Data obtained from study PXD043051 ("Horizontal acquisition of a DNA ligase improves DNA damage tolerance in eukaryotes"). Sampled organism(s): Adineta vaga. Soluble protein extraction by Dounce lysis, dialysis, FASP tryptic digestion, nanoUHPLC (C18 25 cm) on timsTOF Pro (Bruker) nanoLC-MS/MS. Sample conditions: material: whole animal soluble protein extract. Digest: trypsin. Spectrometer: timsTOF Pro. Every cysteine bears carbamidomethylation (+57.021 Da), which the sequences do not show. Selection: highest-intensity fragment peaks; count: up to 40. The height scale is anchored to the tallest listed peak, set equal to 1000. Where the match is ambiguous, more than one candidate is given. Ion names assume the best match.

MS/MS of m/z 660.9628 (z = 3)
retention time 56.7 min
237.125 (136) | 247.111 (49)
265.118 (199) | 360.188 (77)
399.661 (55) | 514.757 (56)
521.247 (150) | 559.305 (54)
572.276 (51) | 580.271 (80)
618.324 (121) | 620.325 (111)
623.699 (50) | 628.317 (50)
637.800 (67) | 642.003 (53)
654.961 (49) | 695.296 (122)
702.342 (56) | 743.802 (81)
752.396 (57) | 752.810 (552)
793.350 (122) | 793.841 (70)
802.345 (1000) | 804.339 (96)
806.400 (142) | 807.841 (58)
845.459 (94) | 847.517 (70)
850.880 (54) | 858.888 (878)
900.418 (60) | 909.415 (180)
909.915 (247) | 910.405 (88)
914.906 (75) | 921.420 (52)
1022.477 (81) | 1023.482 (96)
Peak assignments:
521.247	y4
620.325	y5
806.400	y6
921.420	y7
1022.477	y8
580.271	y9^2
695.296	y11^2
752.810	y12^2
802.345	y13^2
858.888	y14^2
909.415	y15^2
265.118	b2
743.802	y12-H2O^2
793.350	y13-H2O^2
793.841	y13-NH3^2
900.418	y15-H2O^2
247.111	b2-H2O
360.188	b3-H2O
804.339	b7-H2O
237.125	a2
654.961	parent-H2O^3
909.915	y15^2+i
1023.482	y8+i
Best match: YTIVDDN[+0.9840]HTDWVSCVR
Conf.: 98%
Alternative assignments: none in contention
Modifications: deamidation on N7
Chemical formula: C85H125N23O30S
Calculated mass: 1979.8683 Da
Error: -0.9 ppm
Intensity explained: 81%
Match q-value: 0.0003
From protein: Small ribosomal subunit protein RACK1 (EDS130_LOCUS588, A0A813XEJ9)
Neutral mass: 1979.867 Da
Order not shown by the fragments: D6-N7, S13-R16